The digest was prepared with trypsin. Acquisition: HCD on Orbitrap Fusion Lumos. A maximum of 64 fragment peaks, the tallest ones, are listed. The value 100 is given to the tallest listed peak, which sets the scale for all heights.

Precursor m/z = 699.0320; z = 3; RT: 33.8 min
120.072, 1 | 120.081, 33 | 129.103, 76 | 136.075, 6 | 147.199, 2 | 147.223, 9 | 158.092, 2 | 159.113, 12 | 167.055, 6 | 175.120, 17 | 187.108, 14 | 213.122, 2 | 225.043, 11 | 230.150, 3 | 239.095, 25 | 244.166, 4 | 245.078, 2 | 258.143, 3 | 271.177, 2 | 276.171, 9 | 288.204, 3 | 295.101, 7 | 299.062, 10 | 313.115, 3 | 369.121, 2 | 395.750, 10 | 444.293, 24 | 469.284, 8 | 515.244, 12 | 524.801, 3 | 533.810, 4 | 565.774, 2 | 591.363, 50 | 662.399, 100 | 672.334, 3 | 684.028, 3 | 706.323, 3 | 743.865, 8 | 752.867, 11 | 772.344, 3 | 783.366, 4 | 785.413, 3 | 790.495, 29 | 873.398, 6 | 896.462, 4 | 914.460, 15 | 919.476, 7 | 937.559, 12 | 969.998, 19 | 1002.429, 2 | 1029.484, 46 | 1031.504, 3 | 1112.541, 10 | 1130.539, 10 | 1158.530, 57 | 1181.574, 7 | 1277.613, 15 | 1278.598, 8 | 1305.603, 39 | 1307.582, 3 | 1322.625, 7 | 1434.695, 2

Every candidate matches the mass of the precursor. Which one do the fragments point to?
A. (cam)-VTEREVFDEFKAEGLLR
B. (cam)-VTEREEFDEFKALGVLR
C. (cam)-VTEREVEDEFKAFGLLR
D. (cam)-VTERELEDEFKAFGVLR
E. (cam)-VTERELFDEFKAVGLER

(D)

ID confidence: highly likely
Assigned peaks: 120.081 is immonium F, 129.103 is a1, 158.092 is y1-NH3, 175.120 is y1, 230.150 is a2, 245.078 is internal-ED, 258.143 is b2, 271.177 is y2-NH3, 276.171 is internal-FK, 288.204 is y2, 395.750 is y7 2+, 444.293 is y4, 469.284 is y8 2+, 515.244 is b8 2+, 524.801 is y9-H2O 2+, 533.810 is y9 2+, 591.363 is y5, 662.399 is y6, 672.334 is b5, 743.865 is b12-H2O 2+, 752.867 is b12 2+, 785.413 is b6, 790.495 is y7, 896.462 is b7-H2O, 914.460 is b7, 919.476 is y15 2+, 937.559 is y8, 969.998 is y16 2+, 1029.484 is b8, 1130.539 is a9, 1158.530 is b9, 1305.603 is b10